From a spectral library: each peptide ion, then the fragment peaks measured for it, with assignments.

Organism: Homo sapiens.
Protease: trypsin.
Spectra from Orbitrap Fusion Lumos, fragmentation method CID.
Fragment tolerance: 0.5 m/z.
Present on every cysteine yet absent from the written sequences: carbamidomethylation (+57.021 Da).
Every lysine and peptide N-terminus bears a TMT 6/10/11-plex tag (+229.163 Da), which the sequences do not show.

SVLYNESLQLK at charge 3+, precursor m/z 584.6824
	[300.3,7%]
	[309.2,6%]
	[329.2,3%]
	[365.9,4%]
	[375.3,3%]
	[376.3,78%] [y1]
	[377.2,5%] [y1 M+1]
	[400.5,2%]
	[409.2,2%]
	[443.9,3%]
	[459.8,2%]
	[463.5,2%]
	[464.4,2%]
	[468.3,10%] [b6(2+)]
	[473.7,2%]
	[489.4,45%] [y2]
	[490.4,5%] [y2 M+1]
	[491.4,3%]
	[501.3,4%]
	[502.9,19%] [b7-H2O(2+)]
	[510.9,2%]
	[511.8,14%] [b7(2+)]
	[518.7,2%]
	[529.4,4%] [b3]
	[534.9,3%]
	[545.4,3%]
	[550.7,3%]
	[554.4,2%]
	[559.4,88%] [b8-H2O(2+)]
	[560.7,4%]
	[561.9,2%]
	[563.3,9%]
	[566.8,3%]
	[568.2,28%] [b8(2+)]
	[568.8,5%]
	[570.2,3%]
	[573.0,17%]
	[575.8,11%]
	[578.7,4%]
	[599.4,3%] [y3-H2O]
	[600.4,3%]
	[617.4,37%] [y3]
	[618.3,5%] [y3 M+1]
	[621.9,2%]
	[623.2,4%]
	[623.9,3%]
	[632.4,25%] [b9(2+)]
	[678.3,2%]
	[680.1,4%]
	[688.1,2%]
	[688.9,100%] [b10(2+)]
	[692.4,4%] [b4]
	[726.7,2%]
	[733.3,7%]
	[769.4,2%]
	[774.4,3%]
	[778.6,5%]
	[806.4,4%] [b5]
	[866.5,2%]
	[935.5,8%] [b6]
	[1004.5,13%] [b7-H2O]
	[1005.5,3%]
	[1022.5,10%] [b7]
	[1135.6,7%] [b8]
Estimated confidence: firm, 99%

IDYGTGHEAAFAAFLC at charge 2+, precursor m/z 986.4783
	[439.2,3%] [y3]
	[458.3,6%] [b2]
	[510.2,2%] [y4]
	[551.7,4%]
	[581.3,2%] [y5]
	[587.4,8%]
	[621.3,2%] [b3]
	[622.9,23%] [b10(2+)]
	[682.4,5%]
	[696.4,24%] [b11(2+)]
	[717.9,2%]
	[722.9,2%]
	[728.4,3%] [y6]
	[731.8,44%] [b12(2+)]
	[732.5,2%]
	[753.4,4%]
	[757.5,3%]
	[758.4,4%]
	[767.4,100%] [b13(2+)]
	[815.0,6%]
	[815.6,2%]
	[827.0,20%]
	[828.4,5%]
	[831.8,3%]
	[836.6,2%] [b6]
	[840.9,61%] [b14(2+)]
	[842.0,2%]
	[843.4,2%]
	[870.5,2%]
	[873.5,2%]
	[876.4,2%]
	[883.6,6%]
	[895.7,2%]
	[897.5,32%] [b15(2+)]
	[929.5,10%]
	[930.4,5%]
	[937.3,2%]
	[946.4,2%]
	[951.1,3%]
	[958.5,4%]
	[959.2,2%]
	[962.6,2%]
	[963.5,2%]
	[965.3,4%]
	[966.4,2%]
	[968.6,4%]
	[969.5,2%]
	[973.4,4%] [b7]
	[974.6,2%] [b7 M+1]
	[977.5,2%] [precursor-H2O(2+)]
	[1015.2,2%]
	[1102.5,6%] [b8]
	[1136.5,2%] [y10]
	[1144.5,4%]
	[1173.6,8%] [b9]
	[1244.6,13%] [b10]
	[1310.6,4%]
	[1311.6,4%]
	[1391.7,14%] [b11]
	[1392.6,2%] [b11 M+1]
	[1462.7,11%] [b12]
	[1514.7,4%] [y14]
	[1533.7,10%] [b13]
	[1680.8,3%] [b14]
Estimated confidence: firm, 99%

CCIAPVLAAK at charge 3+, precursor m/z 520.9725
	[169.1,2%]
	[197.2,2%]
	[230.2,2%]
	[281.1,12%]
	[282.0,6%]
	[283.0,15%]
	[299.0,2%]
	[301.0,3%]
	[310.2,4%]
	[316.2,5%] [y4(2+)]
	[367.7,7%]
	[375.3,1%]
	[376.3,50%] [y1]
	[377.3,3%] [y1 M+1]
	[381.3,2%]
	[405.4,2%]
	[407.3,2%]
	[414.3,24%] [y6(2+)]
	[416.2,14%] [b5(2+)]
	[417.0,5%]
	[429.3,3%] [y2-H2O]
	[446.5,2%]
	[447.3,51%] [y2]
	[448.3,4%] [y2 M+1]
	[449.1,1%]
	[450.0,2%]
	[451.8,6%]
	[456.7,2%] [b6-H2O(2+)]
	[462.0,2%]
	[465.8,37%] [b6(2+)]
	[482.4,1%]
	[483.3,2%]
	[484.8,1%]
	[488.0,1%]
	[489.3,1%]
	[490.5,2%]
	[491.2,2%]
	[493.9,2%]
	[499.5,5%]
	[500.4,4%]
	[503.1,4%]
	[504.0,3%]
	[505.1,34%]
	[506.6,29%] [y8(2+)]
	[509.0,7%]
	[510.1,3%]
	[511.3,2%]
	[512.1,7%]
	[512.8,1%]
	[514.9,6%]
	[518.3,1%]
	[557.0,1%]
	[557.9,100%] [b8(2+)]
	[592.4,1%]
	[593.4,63%] [b9(2+)]
	[631.4,8%] [y4]
	[663.3,2%] [b3]
	[666.3,1%]
	[734.3,29%] [b4]
	[735.3,3%] [b4 M+1]
	[781.0,3%]
	[827.5,3%] [y6]
	[930.5,16%] [b6]
	[931.4,3%] [b6 M+1]
Estimated confidence: firm, 99%